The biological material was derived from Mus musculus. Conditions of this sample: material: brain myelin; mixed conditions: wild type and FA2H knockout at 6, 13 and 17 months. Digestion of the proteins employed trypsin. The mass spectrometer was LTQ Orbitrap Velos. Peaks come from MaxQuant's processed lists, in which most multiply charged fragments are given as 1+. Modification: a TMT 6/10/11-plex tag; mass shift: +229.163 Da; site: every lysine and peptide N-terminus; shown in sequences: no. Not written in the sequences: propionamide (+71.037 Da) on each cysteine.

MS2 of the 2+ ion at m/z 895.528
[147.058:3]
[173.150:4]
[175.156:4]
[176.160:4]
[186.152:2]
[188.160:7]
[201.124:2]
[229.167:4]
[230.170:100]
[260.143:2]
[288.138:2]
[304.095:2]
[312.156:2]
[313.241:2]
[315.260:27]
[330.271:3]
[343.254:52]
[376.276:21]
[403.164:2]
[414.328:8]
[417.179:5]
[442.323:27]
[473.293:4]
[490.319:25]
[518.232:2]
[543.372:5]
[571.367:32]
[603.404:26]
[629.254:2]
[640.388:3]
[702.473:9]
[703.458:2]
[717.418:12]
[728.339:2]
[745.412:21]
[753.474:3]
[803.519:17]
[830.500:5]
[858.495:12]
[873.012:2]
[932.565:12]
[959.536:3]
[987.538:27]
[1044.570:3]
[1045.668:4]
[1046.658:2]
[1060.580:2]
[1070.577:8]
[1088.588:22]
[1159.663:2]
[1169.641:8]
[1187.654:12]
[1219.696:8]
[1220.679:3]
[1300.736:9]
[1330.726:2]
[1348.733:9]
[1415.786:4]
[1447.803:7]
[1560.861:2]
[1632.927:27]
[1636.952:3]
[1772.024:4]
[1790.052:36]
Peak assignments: y1 = 376.276; y2 = 490.319; y3 = 603.404; y4 = 702.473; y5 = 803.519; y6 = 932.565; y8 = 1219.696; y9 = 1348.733; y10 = 1447.803; b1 = 343.254; b2 = 442.323; b3 = 571.367; b4 = 745.412; b5 = 858.495; b6 = 987.538; b7 = 1088.588; b8 = 1187.654; b9 = 1300.736; y2-NH3 = 473.293; y9-H2O = 1330.726; b7-H2O = 1070.577; b8-H2O = 1169.641; a1 = 315.260; a2 = 414.328; a3 = 543.372; a4 = 717.418; a5 = 830.500; a8 = 1159.663; precursor = 1790.052; internal-TV = 201.124; internal-CL-CO = 260.143; internal-CL = 288.138; internal-EC = 304.095; internal-VEC = 403.164; internal-ECL = 417.179; internal-CLET = 518.232; whole tag = 230.170
Candidate peptides:
1. LVECLETVLNK	almost certain
Chemical formula: C74[13C]8H142N16[15N]2O23S
Calculated mass: 1789.0425 Da
Intensity explained: 85%
Bond coverage: 10 of 10
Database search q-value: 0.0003
Protein match: AP-2 complex subunit alpha-1 (Ap2a1, P17426)
Organism: Mus musculus
Neutral mass: 1789.041 Da
Order not fixed by the main ion series: none